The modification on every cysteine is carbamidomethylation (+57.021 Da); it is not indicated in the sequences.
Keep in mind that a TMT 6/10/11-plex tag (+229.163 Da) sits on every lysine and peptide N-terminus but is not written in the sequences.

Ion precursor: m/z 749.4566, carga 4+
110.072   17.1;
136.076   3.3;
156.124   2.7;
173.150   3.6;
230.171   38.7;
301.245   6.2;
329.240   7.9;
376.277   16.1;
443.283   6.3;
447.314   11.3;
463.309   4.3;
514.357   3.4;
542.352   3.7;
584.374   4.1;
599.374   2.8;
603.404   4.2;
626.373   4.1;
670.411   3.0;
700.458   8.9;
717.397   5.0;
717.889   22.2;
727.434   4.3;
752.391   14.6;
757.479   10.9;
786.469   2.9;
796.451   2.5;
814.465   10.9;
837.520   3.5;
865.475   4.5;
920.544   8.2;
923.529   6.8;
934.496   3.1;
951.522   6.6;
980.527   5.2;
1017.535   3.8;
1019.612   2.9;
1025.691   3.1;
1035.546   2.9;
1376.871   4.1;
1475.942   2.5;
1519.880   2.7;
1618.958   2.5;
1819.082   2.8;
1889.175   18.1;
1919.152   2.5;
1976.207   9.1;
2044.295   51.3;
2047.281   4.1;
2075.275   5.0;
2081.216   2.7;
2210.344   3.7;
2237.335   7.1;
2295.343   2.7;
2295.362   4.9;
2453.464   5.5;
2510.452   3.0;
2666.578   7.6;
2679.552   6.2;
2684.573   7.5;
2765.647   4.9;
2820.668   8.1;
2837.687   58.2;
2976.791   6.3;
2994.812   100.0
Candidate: VNVGAGSHPNKVKVYGPGVAK
Confidence: 99%
Elemental formula: C125[13C]16H232N32[15N]4O34
Calculated monoisotopic mass: 2993.7950 Da
Precursor error: +0.8 ppm
Explained intensity: 65%
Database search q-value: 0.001
Species: Homo sapiens
Fragment assignments: 110.072 = Imm-H, 136.076 = Imm-Y, 230.171 = cleaved tag, 301.245 = a1, 329.240 = b1, 376.277 = y1, 443.283 = b2, 447.314 = y2, 514.357 = a3, 542.352 = b3, 599.374 = b4, 603.404 = y4, 670.411 = b5, 700.458 = y5, 727.434 = b6, 757.479 = y6, 786.469 = a7, 796.451 = b7-H2O, 814.465 = b7, 920.544 = y7, 923.529 = a8, 934.496 = b8-NH3, 951.522 = b8, 1019.612 = y8, 1025.691 = int(PNKVK), 1376.871 = y9, 1475.942 = y10, 1519.880 = b11, 1618.958 = b12, 1976.207 = b13, 2044.295 = y13, 2047.281 = a14, 2075.275 = b14, 2295.362 = b16, 2453.464 = y18, 2666.578 = y20, 2994.812 = precursor

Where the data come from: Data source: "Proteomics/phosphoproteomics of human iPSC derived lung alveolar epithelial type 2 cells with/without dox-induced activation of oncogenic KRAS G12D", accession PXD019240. Sample source (organism): Homo sapiens. Recorded for this sample: strain: iPSC line with NKX2-1 GFP and SFTPC tdTomato reporters; material: iPSC-derived alveolar epithelial type 2 cells; genotype: doxycycline-inducible KRAS G12D in AAVS1; extract: whole proteome; tmt mix: doxycycline vs vehicle. Protein cleavage by trypsin. Note that the instrument was Q Exactive HF-X. Where isotope peaks gave a fragment's charge, it was converted to its singly charged m/z.